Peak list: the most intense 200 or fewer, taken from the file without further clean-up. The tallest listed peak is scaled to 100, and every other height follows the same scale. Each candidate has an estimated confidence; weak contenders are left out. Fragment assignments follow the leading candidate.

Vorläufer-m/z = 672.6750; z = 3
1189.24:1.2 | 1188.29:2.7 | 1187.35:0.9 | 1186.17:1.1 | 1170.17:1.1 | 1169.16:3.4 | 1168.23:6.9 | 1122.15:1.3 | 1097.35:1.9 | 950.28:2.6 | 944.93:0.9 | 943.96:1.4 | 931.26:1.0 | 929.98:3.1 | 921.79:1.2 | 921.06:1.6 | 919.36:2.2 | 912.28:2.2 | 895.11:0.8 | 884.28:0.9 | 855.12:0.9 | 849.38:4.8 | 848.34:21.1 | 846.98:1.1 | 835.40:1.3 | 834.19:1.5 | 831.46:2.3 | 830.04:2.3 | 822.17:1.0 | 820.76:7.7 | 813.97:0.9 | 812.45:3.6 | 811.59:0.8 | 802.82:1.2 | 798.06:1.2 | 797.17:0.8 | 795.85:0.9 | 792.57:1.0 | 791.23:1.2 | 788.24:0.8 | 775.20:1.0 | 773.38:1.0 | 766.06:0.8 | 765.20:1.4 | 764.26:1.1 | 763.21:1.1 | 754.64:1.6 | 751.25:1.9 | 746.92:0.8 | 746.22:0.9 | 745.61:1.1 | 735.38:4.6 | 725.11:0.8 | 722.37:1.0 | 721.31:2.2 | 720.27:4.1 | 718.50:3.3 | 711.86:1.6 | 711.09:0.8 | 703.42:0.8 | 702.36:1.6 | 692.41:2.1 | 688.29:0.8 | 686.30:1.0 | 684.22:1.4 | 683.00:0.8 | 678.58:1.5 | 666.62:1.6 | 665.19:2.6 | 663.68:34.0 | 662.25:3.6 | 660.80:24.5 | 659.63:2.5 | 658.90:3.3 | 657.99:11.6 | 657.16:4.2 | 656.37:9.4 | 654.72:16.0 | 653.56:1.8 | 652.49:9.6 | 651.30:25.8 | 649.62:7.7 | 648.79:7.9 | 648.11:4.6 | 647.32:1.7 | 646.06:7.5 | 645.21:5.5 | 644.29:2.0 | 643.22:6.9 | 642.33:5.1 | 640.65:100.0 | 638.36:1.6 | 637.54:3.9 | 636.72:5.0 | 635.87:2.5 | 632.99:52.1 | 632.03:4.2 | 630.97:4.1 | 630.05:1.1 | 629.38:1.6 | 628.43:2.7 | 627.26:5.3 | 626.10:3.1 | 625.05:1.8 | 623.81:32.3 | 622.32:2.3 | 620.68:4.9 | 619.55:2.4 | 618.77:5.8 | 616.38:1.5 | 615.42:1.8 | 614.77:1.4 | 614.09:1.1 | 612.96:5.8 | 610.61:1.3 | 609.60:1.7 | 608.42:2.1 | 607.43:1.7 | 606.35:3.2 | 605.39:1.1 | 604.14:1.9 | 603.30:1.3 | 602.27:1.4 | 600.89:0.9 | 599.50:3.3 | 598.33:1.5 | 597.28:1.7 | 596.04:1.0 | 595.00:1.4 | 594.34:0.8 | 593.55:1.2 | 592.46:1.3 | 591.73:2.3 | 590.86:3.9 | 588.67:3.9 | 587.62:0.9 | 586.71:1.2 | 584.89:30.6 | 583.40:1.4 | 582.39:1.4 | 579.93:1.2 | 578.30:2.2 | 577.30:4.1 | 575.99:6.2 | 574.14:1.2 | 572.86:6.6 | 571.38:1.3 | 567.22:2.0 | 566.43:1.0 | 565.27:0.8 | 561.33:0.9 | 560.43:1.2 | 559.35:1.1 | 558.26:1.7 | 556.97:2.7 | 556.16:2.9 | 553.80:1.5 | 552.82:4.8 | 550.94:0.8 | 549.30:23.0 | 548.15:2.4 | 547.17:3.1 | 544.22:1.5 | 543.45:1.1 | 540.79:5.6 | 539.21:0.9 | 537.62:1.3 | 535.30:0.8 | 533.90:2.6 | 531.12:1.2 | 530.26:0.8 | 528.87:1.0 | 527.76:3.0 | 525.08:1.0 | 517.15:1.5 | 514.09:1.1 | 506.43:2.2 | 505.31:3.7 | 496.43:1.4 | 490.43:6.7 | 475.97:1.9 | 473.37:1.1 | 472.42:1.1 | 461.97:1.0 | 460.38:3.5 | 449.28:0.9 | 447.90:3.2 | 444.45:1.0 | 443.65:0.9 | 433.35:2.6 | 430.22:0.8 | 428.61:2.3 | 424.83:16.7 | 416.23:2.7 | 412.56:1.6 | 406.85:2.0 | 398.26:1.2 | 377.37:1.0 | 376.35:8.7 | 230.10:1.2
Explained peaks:
- 376.35: y1 +K(tmt)
- 490.43: y2 +N
- 577.30: y3 +S
- 848.34: y6 +PSS
- 424.83: y6^2+
- 919.36: y7 +A
- 549.30: b8^2+
- 584.89: b9^2+ +A
- 632.99: b10^2+ +P
- 660.80: y11-18^2+
- 377.37: y1 isotope
- 849.38: y6 isotope
Candidate sequences:
  (tmt)-TLM(ox)SSGQM(ox)APSSSNK(tmt), probability 90%
Formula: C76[13C]8H144N20[15N]2O30S2
Monoisotopic mass: 2015.0069 Da
Explained intensity: 24%
Bonds covered: 6 of 14
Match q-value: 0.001
From protein: Proteasome adapter and scaffold protein ECM29 (ECPAS, Q5VYK3)
Position in protein: 632-646
Measured neutral mass: 2015.003 Da
Order taken from the database: T1-M8

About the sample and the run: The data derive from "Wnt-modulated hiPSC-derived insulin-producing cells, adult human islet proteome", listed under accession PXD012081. Sample organism: Homo sapiens. Sample conditions: run type: fraction series; material: hiPSC-derived pancreatic endocrine cells and adult pancreatic islets (mixed in TMT pool); extract: basic pH reversed-phase peptide fraction. Digested with trypsin. Instrument = Orbitrap Fusion; fragmentation = CID. Fragment masses are of low resolution, good to about 0.5 m/z.